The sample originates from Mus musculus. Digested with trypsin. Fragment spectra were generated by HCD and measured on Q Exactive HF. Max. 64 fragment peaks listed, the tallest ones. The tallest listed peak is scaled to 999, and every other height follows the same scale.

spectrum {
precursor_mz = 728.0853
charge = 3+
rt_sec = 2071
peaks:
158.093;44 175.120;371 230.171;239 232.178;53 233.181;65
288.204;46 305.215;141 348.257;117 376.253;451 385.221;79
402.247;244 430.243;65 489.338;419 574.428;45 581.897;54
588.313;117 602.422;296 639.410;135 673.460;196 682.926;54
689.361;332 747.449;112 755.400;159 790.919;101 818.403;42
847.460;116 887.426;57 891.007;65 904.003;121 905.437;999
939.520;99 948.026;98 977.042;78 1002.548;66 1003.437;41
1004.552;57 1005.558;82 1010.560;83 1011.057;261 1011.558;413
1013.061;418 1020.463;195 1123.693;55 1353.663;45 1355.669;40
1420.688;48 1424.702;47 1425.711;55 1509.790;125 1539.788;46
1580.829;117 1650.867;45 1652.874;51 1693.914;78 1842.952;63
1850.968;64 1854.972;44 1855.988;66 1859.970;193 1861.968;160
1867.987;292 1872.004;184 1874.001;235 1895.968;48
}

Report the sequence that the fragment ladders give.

The precursor, m/z 728.0853 with charge state 3+, has neutral mass 2181.234 Da.

y series | from C-terminus | start H2O + H+ (19.018):
y1 175.120: +156.102 = R
y2 288.204: +113.084 = L/I
y3 402.247: +114.043 = N
y? 588.313: +186.066 = a mass that would fit W, or A + D, or E + G
y? 689.361: +101.048 = T
y? 818.403: +129.042 = E
y? 905.437: +87.034 = S
y? 1020.463: +115.026 = D
y? 1509.790: +489.327 = a mass that would fit G + K(+304.21)
y? 1580.829: +71.039 = A
y? 1693.914: +113.085 = L/I
Difference between MH+ and the last y ion: 488.33 = a mass that would fit A + L/I, after taking off the terminal +304.21

b-ion ladder, read starting at the N-terminus, from a single proton (1.007):
b1 376.253: +375.246 = A with the terminal +304.21
b2 489.338: +113.085 = L/I
b3 602.422: +113.084 = L/I
b4 673.460: +71.038 = A

From these steps alone: [TMTpro]-ALLA<489.327>DSET<186.066>NLR. Leu and Ile weigh the same, so both are written L.

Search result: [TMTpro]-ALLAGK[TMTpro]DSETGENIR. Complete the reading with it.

489.327: GK[TMTpro], 489.324 by calculation
186.066: GE, 186.064 by calculation
Total: 2181.225 Da calculated, 2181.234 Da from the precursor.

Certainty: 99%
Assignments: y1-NH3 (158.093) | y1 (175.120) | y2 (288.204) | cleaved tag (305.215) | a1 (348.257) | b1 (376.253) | y3-NH3 (385.221) | y3 (402.247) | b2 (489.338) | a3 (574.428) | b6^2 (581.897) | y5 (588.313) | b3 (602.422) | b7^2 (639.410) | b4 (673.460) | b8^2 (682.926) | y6 (689.361) | b9^2 (747.449) | y11^2 (755.400) | y12^2 (790.919) | y7 (818.403) | y13^2 (847.460) | y8-H2O (887.426) | b12^2 (891.007) | y14^2 (904.003) | y8 (905.437) | b13-NH3^2 (939.520) | b13^2 (948.026) | y9-NH3 (1003.437) | y9 (1020.463) | y11 (1509.790) | y12 (1580.829) | y13 (1693.914)